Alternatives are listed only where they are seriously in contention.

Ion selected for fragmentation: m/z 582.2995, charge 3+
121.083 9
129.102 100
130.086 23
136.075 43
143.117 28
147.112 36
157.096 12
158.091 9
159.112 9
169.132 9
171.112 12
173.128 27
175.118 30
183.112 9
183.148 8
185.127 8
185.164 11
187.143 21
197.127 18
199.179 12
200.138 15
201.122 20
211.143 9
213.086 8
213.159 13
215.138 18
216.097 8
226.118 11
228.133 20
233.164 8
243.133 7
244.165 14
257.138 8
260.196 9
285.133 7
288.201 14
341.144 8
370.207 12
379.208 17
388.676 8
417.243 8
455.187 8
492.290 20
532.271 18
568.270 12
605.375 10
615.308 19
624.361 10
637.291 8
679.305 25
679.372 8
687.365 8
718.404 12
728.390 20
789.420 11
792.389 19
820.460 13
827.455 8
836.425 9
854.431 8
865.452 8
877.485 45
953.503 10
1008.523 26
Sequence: AKPQDNLSVIM[+15.9949]DEIR (99%)
Mods: oxidation on M11 | Molecular formula: C73H125N21O26S | Theoretical neutral mass: 1743.8825 Da | Mass error: -3.4 ppm | Intensity explained: 23% | Bonds covered: 8 of 14 | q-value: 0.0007 | From protein: Keratin 97 (LOC115578798, A0A671TRP5) | Residues: 227-241 | Protein's organism: Sparus aurata | Termini: one end was not made by the enzyme | Residues whose order the peaks leave open: A1-K2, P3-S8
Ion assignments: 158.09: y1-NH3, 175.12: y1, 183.11: b2-NH3, 200.14: b2, 288.20: y2, 417.24: y3, 532.27: y4, 615.31: y5-CH4SO, 637.29: b6-NH3, 679.31: y5, 728.39: y6-CH4SO, 792.39: y6, 827.46: y7-CH4SO, 836.43: b8-H2O, 854.43: b8, 953.50: b9

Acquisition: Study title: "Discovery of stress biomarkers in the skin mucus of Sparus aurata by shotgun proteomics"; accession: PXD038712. Species: Sparus aurata. Sample details: material: skin mucus; treatment: hypoxia. Proteins were subjected to digestion with trypsin. Spectra were acquired on Q Exactive.